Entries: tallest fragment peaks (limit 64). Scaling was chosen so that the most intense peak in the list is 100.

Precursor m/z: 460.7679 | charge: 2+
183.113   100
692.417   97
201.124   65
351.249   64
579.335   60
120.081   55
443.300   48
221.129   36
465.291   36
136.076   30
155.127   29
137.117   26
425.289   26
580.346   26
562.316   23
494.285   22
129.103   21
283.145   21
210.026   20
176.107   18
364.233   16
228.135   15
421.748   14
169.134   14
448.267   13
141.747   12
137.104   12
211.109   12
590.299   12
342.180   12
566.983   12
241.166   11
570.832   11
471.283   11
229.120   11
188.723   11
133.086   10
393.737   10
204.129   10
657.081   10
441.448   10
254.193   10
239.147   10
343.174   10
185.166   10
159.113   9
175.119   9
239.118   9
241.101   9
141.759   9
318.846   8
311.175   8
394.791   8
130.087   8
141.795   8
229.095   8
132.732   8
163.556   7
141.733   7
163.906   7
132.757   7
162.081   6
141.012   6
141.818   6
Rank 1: EVLNNPVK(+8.01)
Match confidence: 99%
Runners-up: none
Matched intensity: 36%
Bonds covered: 6 of 7
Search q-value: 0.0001
Protein: Pre-mRNA-splicing factor CWC25 homolog (CWC25, Q9NXE8)
Protein positions: 152-159
Organism: Homo sapiens
Measured neutral mass: 919.521 Da
Stretches of unproven order: E1-V2
Identified fragments:
692.417,y6
201.124,a2
351.249,y3
579.335,y5
465.291,y4
155.127,y1
137.117,y1-H2O
562.316,y5-NH3
448.267,y4-NH3
211.109,b2-H2O
342.180,int LNN
229.120,b2
254.193,y2

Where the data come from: Taxon: Homo sapiens. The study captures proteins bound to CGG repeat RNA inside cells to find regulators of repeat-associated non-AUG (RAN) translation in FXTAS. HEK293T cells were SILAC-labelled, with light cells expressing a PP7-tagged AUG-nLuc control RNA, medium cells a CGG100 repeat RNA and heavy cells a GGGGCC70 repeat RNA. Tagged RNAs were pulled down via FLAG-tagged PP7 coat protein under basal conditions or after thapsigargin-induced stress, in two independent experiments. Conditions of this sample: strain: HEK293T; material: cells; extract: FLAG pull-down of PP7-tagged RNA. The proteins underwent trypsin digestion. Setup: Orbitrap Fusion, HCD.